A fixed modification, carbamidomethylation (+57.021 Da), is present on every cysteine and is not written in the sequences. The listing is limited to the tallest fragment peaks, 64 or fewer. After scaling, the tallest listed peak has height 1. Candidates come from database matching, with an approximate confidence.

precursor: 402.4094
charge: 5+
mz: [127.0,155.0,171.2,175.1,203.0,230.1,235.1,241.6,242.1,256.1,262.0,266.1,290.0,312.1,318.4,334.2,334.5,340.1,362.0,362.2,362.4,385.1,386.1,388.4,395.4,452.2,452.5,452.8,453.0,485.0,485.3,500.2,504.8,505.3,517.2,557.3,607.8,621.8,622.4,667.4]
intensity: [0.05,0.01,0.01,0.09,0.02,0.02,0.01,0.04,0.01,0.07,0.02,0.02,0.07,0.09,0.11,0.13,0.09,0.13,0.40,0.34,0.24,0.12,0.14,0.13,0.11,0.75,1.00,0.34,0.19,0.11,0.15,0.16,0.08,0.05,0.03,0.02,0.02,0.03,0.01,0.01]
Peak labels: 175.1 y1; 312.1 a3 or b6++; 334.2 y8+++; 340.1 b3; 452.5 y7++; 504.8 b9++; 621.8 b11++
Proposed peptide: AMHAVIDRNPHHGIHFR (very high, 99%)
Modified residues: none | Formula: C88H134N32O21S | Calculated monoisotopic mass: 2007.0122 Da | Error: -0.8 ppm | Share of listed intensity explained: 28% | Cleavages seen: 5 of 16 | Protein: Ribulose bisphosphate carboxylase large chain (cbbL, A0A1E7YS71) | Position in protein: 288-304

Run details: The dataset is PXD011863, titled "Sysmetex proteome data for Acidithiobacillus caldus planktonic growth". Source organism: Acidithiobacillus caldus. enzyme=trypsin. The experiment used LTQ Orbitrap Elite as its mass spectrometer. MS2 resolution: low (0.5 m/z tolerance).